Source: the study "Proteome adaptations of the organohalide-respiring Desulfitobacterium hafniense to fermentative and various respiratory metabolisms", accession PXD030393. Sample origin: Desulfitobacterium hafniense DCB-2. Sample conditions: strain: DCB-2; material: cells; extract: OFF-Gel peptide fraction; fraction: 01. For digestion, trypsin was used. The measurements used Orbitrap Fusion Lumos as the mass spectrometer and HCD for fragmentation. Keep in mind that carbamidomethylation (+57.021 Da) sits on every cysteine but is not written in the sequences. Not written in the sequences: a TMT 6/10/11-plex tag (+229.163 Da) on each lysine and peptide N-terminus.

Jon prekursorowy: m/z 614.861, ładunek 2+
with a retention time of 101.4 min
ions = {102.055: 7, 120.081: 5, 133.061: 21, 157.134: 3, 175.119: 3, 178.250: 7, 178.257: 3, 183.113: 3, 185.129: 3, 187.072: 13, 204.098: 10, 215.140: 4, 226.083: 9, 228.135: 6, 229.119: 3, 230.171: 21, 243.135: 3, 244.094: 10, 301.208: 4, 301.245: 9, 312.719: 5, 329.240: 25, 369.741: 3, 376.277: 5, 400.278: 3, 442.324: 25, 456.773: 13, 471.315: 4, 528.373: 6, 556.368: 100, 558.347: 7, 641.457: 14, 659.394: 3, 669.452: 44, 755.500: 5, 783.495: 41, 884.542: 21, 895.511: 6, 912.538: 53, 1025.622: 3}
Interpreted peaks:
133.061: y1 +N
204.098: y2 +A
329.240: b1 +V
442.324: b2 +L
556.368: b3 +N
669.452: b4 +I
783.495: b5 +N
912.538: b6 +E
1025.622: b7 +L
187.072: y2-NH3
895.511: b6-NH3
301.245: a1
528.373: a3
641.457: a4
755.500: a5
884.542: a6
157.134: internal LA-CO
185.129: internal LA
215.140: internal EL-CO
226.083: internal NE-H2O
228.135: internal LN
243.135: internal EL
244.094: internal NE
102.055: Imm-E
230.171: cleaved tag
Ranked matches:
#1 VLNINELAN	99%
Modified residues: only the fixed ones | Molecular formula: C51[13C]4H94N13[15N]O17 | Monoisotopic mass: 1227.7026 Da | Explained intensity: 87% | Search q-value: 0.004 | Species: Desulfitobacterium hafniense | Observed mass: 1227.707 Da | Specificity: one end was not made by the enzyme | Stretches of unproven order: none